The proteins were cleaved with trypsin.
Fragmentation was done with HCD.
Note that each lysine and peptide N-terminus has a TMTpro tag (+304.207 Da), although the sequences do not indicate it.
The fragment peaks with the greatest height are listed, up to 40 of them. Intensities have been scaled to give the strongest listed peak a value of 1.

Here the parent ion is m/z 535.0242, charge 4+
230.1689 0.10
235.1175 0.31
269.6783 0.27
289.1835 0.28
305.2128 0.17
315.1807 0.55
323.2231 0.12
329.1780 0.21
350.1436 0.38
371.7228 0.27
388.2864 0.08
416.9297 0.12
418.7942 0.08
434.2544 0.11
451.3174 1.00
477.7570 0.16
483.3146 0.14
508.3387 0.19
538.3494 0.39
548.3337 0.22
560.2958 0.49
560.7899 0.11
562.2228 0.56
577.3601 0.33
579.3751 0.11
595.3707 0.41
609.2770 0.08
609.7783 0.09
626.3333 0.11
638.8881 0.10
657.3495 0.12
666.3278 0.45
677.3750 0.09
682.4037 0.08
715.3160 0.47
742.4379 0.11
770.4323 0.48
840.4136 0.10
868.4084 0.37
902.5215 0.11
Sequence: EGS[Phospho]PIPHDPDLGSK (prob. 0.98)
PTMs: phosphorylation on S3; Formula: C78[13C]14H148N19[15N]4O32P; Calculated mass: 2136.0749 Da; Precursor mass error: -3.4 ppm
Ion assignments: 451.3174 y1 | 562.2228 int. PHDPD | 560.2958 b3-H3PO4 | 770.4323 b5-H3PO4 | 715.3160 b10++ | 666.3278 b10-H3PO4++ | 595.3707 y3 | 538.3494 y2 | 350.1436 int. PHD | 868.4084 b5 | 577.3601 y3-H2O | 235.1175 int. PH | 289.1835 y3-H2O++ | 269.6783 y2++ | 305.2128 cleaved tag | 657.3495 b4-H3PO4 | 902.5215 y6-H2O | 626.3333 y9-H2O++ | 434.2544 b1 | 840.4136 a5 | 609.7783 b8++ M+1 | 609.2770 b8++